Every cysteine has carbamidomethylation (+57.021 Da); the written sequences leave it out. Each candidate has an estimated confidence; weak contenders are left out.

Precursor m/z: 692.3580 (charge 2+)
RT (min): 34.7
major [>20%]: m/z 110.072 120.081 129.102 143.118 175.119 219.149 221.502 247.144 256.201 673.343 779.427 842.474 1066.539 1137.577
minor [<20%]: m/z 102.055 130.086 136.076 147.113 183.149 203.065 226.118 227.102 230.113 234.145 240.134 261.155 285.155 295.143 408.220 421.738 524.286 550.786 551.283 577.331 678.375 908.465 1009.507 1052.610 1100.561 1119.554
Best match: FVAGTETTSTTLR
Est. probability: 99%
Taxon: Homo sapiens
Ions assigned:
175.119 y1
577.331 y5
678.375 y6
779.427 y7
908.465 y8
1009.507 y9
1066.539 y10
1137.577 y11
247.144 b2
1119.554 y11-18
219.149 a2
230.113 int. AGT
102.055 imm E
120.081 imm F

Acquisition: The sample analysed here came from Homo sapiens. Recorded for this sample: material: liver tissue; method: LC-MS/MS, Q Exactive HF. Fragmented using HCD.